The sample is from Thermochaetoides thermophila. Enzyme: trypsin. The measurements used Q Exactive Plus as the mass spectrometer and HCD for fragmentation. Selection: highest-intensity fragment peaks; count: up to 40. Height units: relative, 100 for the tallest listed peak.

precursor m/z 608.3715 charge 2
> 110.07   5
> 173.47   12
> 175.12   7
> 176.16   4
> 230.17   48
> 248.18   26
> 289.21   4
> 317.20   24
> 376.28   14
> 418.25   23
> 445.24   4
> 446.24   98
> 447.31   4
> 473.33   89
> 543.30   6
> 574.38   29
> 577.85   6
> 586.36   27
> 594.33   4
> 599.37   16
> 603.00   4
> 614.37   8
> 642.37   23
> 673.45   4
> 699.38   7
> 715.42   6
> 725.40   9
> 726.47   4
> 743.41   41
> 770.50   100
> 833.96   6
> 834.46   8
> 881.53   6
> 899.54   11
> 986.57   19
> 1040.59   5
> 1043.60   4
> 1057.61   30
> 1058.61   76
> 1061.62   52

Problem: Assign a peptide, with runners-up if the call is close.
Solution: [TMT6plex]-SEPVTPK[TMT6plex] - 0.99

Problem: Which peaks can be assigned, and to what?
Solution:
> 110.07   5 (n/a)
> 173.47   12 (n/a)
> 175.12   7 (n/a)
> 176.16   4 (n/a)
> 230.17   48 (intact tag)
> 248.18   26 (n/a)
> 289.21   4 (a1)
> 317.20   24 (b1)
> 376.28   14 (y1)
> 418.25   23 (a2)
> 445.24   4 (n/a)
> 446.24   98 (b2)
> 447.31   4 (n/a)
> 473.33   89 (y2)
> 543.30   6 (b3)
> 574.38   29 (y3)
> 577.85   6 (n/a)
> 586.36   27 (n/a)
> 594.33   4 (n/a)
> 599.37   16 (parent-18^2)
> 603.00   4 (n/a)
> 614.37   8 (a4)
> 642.37   23 (b4)
> 673.45   4 (y4)
> 699.38   7 (n/a)
> 715.42   6 (a5)
> 725.40   9 (b5-18)
> 726.47   4 (n/a)
> 743.41   41 (b5)
> 770.50   100 (y5)
> 833.96   6 (n/a)
> 834.46   8 (n/a)
> 881.53   6 (y6-18)
> 899.54   11 (y6)
> 986.57   19 (n/a)
> 1040.59   5 (n/a)
> 1043.60   4 (n/a)
> 1057.61   30 (n/a)
> 1058.61   76 (n/a)
> 1061.62   52 (n/a)

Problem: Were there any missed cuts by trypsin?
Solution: None present.